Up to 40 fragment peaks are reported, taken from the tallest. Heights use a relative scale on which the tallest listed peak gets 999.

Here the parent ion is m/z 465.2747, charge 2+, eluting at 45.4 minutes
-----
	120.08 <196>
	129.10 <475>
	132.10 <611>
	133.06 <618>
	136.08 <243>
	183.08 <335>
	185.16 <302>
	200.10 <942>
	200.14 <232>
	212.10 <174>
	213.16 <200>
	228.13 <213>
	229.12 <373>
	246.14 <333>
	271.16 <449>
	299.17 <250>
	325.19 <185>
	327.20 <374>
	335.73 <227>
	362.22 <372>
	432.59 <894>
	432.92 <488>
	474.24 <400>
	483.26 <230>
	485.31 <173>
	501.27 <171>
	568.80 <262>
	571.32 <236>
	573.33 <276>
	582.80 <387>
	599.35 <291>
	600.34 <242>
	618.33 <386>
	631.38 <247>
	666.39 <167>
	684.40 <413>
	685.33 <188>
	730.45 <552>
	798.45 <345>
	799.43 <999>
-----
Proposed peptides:
  AQVKGSLNI, probability 0.99
Modifications: none
Elemental formula: C40H72N12O13
Theoretical neutral mass: 928.5342 Da
Error: +0.7 ppm
Share of listed intensity explained: 35%
Backbone bonds with an ion: 5 of 8
Ion assignments: 132.10: y1, 183.08: b2-NH3, 200.10: b2, 228.13: y2-H2O, 229.12: y2-NH3, 246.14: y2, 299.17: b3, 571.32: b6, 631.38: y6, 666.39: b7-H2O, 684.40: b7, 730.45: y7, 798.45: b8

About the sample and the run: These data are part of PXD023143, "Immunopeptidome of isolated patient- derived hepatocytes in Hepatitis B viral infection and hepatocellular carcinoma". The origin of the sample is Homo sapiens. Experimental condition: extract: HLA-I bound peptides (immunoprecipitation). The samples were not digested with a protease. Fragment spectra were generated by HCD and measured on Orbitrap Fusion Lumos.